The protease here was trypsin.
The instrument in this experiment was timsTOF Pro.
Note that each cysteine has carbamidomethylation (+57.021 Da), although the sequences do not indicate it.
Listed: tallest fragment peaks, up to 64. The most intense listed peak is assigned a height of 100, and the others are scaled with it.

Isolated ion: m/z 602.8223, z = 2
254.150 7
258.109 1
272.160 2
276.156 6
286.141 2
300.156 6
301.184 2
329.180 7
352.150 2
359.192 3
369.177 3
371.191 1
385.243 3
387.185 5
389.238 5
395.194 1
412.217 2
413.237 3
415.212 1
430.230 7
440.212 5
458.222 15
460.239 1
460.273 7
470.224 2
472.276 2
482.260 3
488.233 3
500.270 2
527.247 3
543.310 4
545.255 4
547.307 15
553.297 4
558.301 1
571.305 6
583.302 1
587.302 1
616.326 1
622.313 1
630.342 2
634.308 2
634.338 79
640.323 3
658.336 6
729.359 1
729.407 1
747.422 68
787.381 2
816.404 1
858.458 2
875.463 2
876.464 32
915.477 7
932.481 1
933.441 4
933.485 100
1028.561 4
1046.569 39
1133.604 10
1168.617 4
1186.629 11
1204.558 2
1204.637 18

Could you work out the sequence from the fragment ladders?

Given a precursor m/z of 602.8223 and a charge of 2+, the neutral mass equals 1203.630 Da.

y ladder, read from the C-terminal end, beginning with water plus a proton (19.018):
y2 276.156: +257.138 = a gap that may be E + K, or R + T (this step gives no order)
y3 389.238: +113.082 = L/I
y4 460.273: +71.035 = A
y5 547.307: +87.034 = S
y6 634.338: +87.031 = S
y7 747.422: +113.084 = L/I
y8 876.464: +129.042 = E
y9 933.485: +57.021 = G
y10 1046.569: +113.084 = L/I
y11 1133.604: +87.035 = S
Step from the last y ion to MH+: 71.03 = A

With a proton (1.007) as the starting point, the b ladder from the N-terminus reads:
b? 272.160: +271.153 = a gap (residues unknown)
b? 329.180: +57.020 = G
b? 458.222: +129.042 = E
b? 571.305: +113.083 = L/I
b? 658.336: +87.031 = S
b? 816.404: +158.068 = a gap that may be A + S, or G + T (this step gives no order)
Last b ion to MH+ minus water: 370.22 = a gap (residues unknown)

These singly charged ions give only part of the sequence: ASLGELSSAL<257.138>. L = Leu or Ile.

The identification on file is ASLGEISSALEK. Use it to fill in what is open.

EK accounts for the 257.138 gap (calc. 257.138).
Total: 1203.635 Da calculated, 1203.630 Da from the precursor.

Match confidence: 99%
Fragment annotation: 276.16 [y2] | 389.24 [y3] | 460.27 [y4] | 547.31 [y5] | 634.34 [y6] | 747.42 [y7] | 876.46 [y8] | 933.49 [y9] | 1046.57 [y10] | 1133.60 [y11] | 272.16 [b3] | 329.18 [b4] | 458.22 [b5] | 571.31 [b6] | 658.34 [b7] | 816.40 [b9] | 616.33 [y6-H2O] | 729.41 [y7-H2O] | 858.46 [y8-H2O] | 915.48 [y9-H2O] | 1028.56 [y10-H2O] | 558.30 [y11-H2O++] | 254.15 [b3-H2O] | 440.21 [b5-H2O] | 553.30 [b6-H2O] | 640.32 [b7-H2O] | 301.18 [a4] | 430.23 [a5] | 543.31 [a6] | 630.34 [a7] | 1204.64 [precursor] | 300.16 [internal-LGE] | 359.19 [internal-ISSA] | 387.19 [internal-SLGE] | 413.24 [internal-LGEI]